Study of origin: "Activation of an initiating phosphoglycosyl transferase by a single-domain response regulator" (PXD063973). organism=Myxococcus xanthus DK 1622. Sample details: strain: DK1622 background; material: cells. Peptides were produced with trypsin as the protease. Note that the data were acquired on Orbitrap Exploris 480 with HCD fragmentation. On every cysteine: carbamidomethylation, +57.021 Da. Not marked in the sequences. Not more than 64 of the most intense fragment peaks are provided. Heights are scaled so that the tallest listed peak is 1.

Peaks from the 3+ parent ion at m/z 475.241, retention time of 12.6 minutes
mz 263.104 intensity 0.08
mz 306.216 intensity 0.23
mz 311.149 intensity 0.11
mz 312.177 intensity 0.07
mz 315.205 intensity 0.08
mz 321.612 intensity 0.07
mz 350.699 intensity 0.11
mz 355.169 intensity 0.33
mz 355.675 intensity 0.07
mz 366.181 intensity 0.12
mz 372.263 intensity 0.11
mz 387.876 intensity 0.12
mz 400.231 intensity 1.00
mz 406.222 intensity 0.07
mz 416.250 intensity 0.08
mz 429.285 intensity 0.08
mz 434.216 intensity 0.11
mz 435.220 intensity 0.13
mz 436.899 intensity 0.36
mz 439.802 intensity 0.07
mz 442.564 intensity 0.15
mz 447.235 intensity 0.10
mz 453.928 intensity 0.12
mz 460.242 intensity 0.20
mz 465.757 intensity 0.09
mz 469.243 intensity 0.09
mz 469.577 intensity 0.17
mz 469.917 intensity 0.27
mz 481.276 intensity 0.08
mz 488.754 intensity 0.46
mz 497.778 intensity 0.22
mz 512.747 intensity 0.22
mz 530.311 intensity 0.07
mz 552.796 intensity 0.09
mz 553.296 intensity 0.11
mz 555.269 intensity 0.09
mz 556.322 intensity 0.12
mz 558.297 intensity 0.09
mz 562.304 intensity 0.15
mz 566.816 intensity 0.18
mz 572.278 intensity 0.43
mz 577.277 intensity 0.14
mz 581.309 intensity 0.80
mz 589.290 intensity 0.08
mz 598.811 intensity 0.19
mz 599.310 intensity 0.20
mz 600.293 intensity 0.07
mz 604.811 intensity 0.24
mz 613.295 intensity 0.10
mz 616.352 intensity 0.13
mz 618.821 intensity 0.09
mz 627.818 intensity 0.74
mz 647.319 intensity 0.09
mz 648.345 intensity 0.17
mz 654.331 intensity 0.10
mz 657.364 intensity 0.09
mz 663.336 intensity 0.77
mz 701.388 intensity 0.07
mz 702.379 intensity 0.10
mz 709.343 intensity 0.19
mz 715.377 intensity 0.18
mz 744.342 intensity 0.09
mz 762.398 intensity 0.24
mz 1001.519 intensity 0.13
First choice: DFGKGPLHGDPQR, probability 0.99
Mods: none | Formula: C62H94N20O19 | Calculated mass: 1422.7004 Da | Explained intensity: 39% | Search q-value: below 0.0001 | Protein's organism: Myxococcus xanthus | Residues the ladder does not order: P6-L7, G9-D10, P11-R13
Fragment ions: 263.104 -> b2, 355.169 -> y6^2, 387.876 -> y11^3, 400.231 -> y3, 436.899 -> y12^3, 460.242 -> y8^2, 469.243 -> precursor-H2O^3, 488.754 -> y9^2, 512.747 -> b10^2, 552.796 -> y10^2, 553.296 -> y10^2 iso1, 572.278 -> y5, 581.309 -> y11^2, 709.343 -> y6, 715.377 -> b7